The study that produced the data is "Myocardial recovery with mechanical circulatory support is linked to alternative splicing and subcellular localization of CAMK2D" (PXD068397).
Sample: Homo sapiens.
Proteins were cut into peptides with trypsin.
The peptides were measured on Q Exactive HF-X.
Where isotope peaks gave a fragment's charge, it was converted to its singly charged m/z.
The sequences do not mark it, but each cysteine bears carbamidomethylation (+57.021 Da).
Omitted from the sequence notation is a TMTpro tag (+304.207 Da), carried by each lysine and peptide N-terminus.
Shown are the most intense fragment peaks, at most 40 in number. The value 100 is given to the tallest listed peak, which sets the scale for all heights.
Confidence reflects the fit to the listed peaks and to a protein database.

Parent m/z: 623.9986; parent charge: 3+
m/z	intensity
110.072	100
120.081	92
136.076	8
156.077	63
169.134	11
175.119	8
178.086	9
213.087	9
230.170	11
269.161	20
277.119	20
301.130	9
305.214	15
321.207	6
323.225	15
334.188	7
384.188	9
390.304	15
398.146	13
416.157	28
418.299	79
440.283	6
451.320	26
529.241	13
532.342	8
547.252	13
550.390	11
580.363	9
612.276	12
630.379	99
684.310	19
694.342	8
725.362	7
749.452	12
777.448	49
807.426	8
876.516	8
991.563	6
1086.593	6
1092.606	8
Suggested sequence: LPDFVNPVHYDLH - high, 99%
Molecular formula: C82[13C]7H129N19[15N]2O23
Calculated mass: 1868.9746 Da
Matched intensity: 78%
From protein: Glutamyl aminopeptidase (ENPEP, Q07075)
Order not shown by the fragments: P2-D3, N6-V8
Fragment assignments: 110.072 is imm(H), 630.379 is b3, 120.081 is imm(F), 418.299 is b1, 156.077 is y1, 777.448 is b4, 416.157 is internal HYD, 269.161 is y2, 684.310 is y5, 305.214 is cleaved tag, 390.304 is a1, 529.241 is y4-H2O, 547.252 is y4, 612.276 is internal PVHYD, 749.452 is a4, 213.087 is internal PD, 301.130 is internal HY, 384.188 is y3, 136.076 is imm(Y), 876.516 is b5, 725.362 is internal PVHYDL, 334.188 is internal PVH